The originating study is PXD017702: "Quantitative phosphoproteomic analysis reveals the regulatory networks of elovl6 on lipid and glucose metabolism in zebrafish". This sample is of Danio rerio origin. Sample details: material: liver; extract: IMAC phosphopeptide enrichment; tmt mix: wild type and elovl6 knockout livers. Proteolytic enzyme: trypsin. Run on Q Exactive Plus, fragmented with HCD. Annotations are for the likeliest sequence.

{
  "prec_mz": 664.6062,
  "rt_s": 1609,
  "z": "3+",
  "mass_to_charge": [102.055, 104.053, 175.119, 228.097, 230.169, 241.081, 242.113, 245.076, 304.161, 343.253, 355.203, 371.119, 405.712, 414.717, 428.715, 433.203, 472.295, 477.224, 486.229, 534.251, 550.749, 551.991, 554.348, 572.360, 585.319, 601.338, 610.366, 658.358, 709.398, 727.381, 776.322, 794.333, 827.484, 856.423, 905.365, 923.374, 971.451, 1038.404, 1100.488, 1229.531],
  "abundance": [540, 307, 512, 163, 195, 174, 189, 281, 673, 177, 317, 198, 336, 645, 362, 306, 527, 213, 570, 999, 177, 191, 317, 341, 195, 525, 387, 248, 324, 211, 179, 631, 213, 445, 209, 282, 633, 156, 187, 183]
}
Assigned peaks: y1 +R 175.119, y2 +E 304.161, y3 +E 433.203, y4 +T 534.251, y6 +EM 794.333, y7 +E 923.374, y8 +D 1038.404, b1 +(tmt)-L 343.253, b2 +E 472.295, b3 +E 601.338, b4 +G 658.358, y6-H2O 776.322, y7-H2O 905.365, b5-H3PO4 727.381, b6-H3PO4 856.423, b7-H3PO4 971.451, b8-H3PO4 1100.488, b9-H3PO4 1229.531, internal ED 245.076, imm E 102.055, imm M 104.053, cleaved tag 230.169
Rank 1: (tmt)-LEEGS(ph)EDEEMTEER (99%)
Molecular formula: C73[13C]4H124N18[15N]O38PS | Precursor error: +2.5 ppm | Explained intensity: 61% | Bonds covered: 11 of 13 | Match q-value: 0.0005 | Source protein: Ankyrin-3 isoform X1 (ank3b, A0AC58GX00) | Taxon: Danio rerio | Order not shown by the fragments: S5-E6, E9-M10